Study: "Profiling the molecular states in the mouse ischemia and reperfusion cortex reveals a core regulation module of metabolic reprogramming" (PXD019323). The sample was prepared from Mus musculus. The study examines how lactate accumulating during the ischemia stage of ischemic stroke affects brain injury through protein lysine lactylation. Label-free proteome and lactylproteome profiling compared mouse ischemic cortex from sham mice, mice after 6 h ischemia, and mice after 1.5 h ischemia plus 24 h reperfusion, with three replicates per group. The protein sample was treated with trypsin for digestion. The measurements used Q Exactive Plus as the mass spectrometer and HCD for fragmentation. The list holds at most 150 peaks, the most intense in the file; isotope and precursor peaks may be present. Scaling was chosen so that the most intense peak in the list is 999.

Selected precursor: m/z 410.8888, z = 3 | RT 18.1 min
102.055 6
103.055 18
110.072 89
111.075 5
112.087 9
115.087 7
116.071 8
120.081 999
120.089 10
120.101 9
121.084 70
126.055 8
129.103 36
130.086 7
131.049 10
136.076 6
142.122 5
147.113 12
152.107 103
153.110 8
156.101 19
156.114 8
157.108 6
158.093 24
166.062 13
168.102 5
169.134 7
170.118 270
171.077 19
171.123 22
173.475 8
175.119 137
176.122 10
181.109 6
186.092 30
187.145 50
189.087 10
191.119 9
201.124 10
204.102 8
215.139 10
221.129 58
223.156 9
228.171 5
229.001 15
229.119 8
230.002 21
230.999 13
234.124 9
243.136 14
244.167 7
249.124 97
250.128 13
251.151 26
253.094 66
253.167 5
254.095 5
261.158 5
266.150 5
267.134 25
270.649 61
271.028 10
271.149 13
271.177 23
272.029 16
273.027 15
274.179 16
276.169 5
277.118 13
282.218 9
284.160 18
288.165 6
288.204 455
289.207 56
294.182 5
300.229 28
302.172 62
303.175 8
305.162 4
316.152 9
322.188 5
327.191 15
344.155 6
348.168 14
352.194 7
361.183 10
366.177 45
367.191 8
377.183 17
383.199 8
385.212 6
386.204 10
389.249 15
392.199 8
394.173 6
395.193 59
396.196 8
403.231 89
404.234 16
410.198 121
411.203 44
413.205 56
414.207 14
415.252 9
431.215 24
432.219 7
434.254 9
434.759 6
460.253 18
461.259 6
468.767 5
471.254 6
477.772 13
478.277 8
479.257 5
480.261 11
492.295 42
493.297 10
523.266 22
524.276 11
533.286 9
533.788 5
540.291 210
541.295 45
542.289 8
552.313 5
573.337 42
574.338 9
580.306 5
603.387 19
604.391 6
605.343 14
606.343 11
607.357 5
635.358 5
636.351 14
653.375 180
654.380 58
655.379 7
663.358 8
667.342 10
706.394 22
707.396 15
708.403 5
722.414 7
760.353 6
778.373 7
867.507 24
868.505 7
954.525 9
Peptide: FESK(hib)IHDLR - 0.90
PTMs: hydroxyisobutyrylation on K4
Molecular formula: C55H87N15O17
Mass error: +3.4 ppm
Matched intensity: 66%
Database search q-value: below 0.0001
Taxon: Mus musculus
Observed mass: 1229.645 Da
Explained peaks: imm E 102.06, imm H 110.07, imm H isotope 111.08, imm R-NH3 112.09, imm F 120.08, imm F isotope 121.08, y_1-H2O 157.11, y_1-NH3 158.09, y_1 175.12, y_1 isotope 176.12, internal DL-CO 201.12, internal IH-CO 223.16, internal DL 229.12, a_2 249.12, a_2 isotope 250.13, internal IH 251.15, internal HD 253.09, internal HD isotope 254.10, y_4 2+ 270.65, y_4 2+ isotope 271.15, y_2-NH3 271.18, internal SK(hib)-CO 274.18, b_2 277.12, internal SK(hib)-H2O 284.16, y_2 288.20, y_2 isotope 289.21, internal SK(hib) 302.17, internal SK(hib) isotope 303.18, y_5 2+ 327.19, internal IHD 366.18, y_3-NH3 386.20, y_3 403.23, y_3 isotope 404.23, internal ESK(hib)-H2O 413.21, internal ESK(hib)-H2O isotope 414.21, internal ESK(hib) 431.22, internal ESK(hib) isotope 432.22, y_6 2+ 434.25, y_6 2+ isotope 434.76, y_7-H2O 2+ 468.77, y_7 2+ 477.77, y_7 2+ isotope 478.28, y_4-NH3 523.27, y_8-H2O 2+ 533.29, y_8-H2O 2+ isotope 533.79, y_4 540.29, y_4 isotope 541.30, y_8 2+ 542.29, internal SK(hib)IH 552.31, internal K(hib)IHD 580.31, y_5-H2O 635.36, y_5-NH3 636.35, y_5 653.38, y_5 isotope 654.38, y_5 2nd isotope 655.38, y_6 867.51, y_6 isotope 868.51